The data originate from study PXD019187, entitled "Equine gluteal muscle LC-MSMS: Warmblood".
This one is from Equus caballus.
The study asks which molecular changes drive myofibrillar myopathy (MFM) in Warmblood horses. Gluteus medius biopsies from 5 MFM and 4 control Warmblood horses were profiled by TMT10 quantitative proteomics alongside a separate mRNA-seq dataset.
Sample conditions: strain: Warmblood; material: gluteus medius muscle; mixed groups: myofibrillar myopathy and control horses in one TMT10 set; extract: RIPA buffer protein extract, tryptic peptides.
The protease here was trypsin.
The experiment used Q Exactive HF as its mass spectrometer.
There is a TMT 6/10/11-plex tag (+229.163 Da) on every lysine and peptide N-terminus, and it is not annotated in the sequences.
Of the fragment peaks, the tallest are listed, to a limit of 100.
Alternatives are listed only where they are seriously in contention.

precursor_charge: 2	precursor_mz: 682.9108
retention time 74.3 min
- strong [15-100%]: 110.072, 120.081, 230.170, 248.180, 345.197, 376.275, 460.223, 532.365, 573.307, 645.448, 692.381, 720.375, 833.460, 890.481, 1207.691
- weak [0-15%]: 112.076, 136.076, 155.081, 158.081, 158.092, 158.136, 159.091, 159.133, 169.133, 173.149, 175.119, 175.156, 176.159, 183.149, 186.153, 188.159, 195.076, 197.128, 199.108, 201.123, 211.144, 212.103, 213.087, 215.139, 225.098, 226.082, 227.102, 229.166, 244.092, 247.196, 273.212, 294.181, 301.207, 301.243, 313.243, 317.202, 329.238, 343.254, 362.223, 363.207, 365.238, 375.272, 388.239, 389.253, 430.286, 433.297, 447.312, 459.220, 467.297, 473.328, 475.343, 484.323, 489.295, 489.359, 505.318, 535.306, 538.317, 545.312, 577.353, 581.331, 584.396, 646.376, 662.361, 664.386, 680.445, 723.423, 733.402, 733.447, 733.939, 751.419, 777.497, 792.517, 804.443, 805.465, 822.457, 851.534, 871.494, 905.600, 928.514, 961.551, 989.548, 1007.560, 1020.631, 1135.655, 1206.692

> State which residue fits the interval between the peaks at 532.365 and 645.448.
The residue mass of leucine or isoleucine (L/I) is 113.084, which matches the gap of 113.083.

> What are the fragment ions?
y1 +K = 376.275 | y2 +V = 475.343 | y3 +G = 532.365 | y4 +L = 645.448 | y5 +F = 792.517 | y6 +L = 905.600 | y7 +D = 1020.631 | b1 +D = 345.197 | b2 +D = 460.223 | b3 +L = 573.307 | b4 +F = 720.375 | b5 +L = 833.460 | b6 +G = 890.481 | b7 +V = 989.548 | a1 = 317.202 | a3 = 545.312 | a4 = 692.381 | a5 = 805.465 | a7 = 961.551 | immonium F = 120.081 | whole tag = 230.170

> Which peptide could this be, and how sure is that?
DDLFLGVK
P(correct): 0.99

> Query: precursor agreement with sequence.
The expected m/z is 682.9131, making the error -3.4 ppm.